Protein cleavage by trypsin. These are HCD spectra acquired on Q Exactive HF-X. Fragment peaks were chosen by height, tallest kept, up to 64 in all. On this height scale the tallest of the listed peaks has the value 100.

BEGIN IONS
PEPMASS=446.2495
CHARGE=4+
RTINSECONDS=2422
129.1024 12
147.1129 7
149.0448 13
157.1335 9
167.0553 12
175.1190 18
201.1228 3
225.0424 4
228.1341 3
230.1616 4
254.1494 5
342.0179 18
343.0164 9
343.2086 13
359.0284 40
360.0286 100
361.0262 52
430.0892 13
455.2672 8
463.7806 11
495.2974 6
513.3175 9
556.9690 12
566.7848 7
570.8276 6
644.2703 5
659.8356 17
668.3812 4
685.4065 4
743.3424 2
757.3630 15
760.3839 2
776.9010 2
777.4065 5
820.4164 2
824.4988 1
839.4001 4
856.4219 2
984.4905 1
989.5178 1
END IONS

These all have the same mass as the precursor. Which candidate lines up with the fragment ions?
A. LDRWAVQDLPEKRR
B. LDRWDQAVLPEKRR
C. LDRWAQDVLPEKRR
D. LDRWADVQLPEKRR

D. Matched b and y ions by option: 7 for A, 6 for B, 7 for C and 10 for D.

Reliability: secure, 99%
Peak labels: 175.12 (y1); 201.12 (a2); 230.16 (y3++); 343.21 (y5++); 455.27 (y7-NH3++); 463.78 (y7++); 513.32 (y8++); 556.97 (y13+++); 570.83 (y9++); 668.38 (y5-NH3); 685.41 (y5); 757.36 (b6); 839.40 (b7-NH3); 984.49 (b8)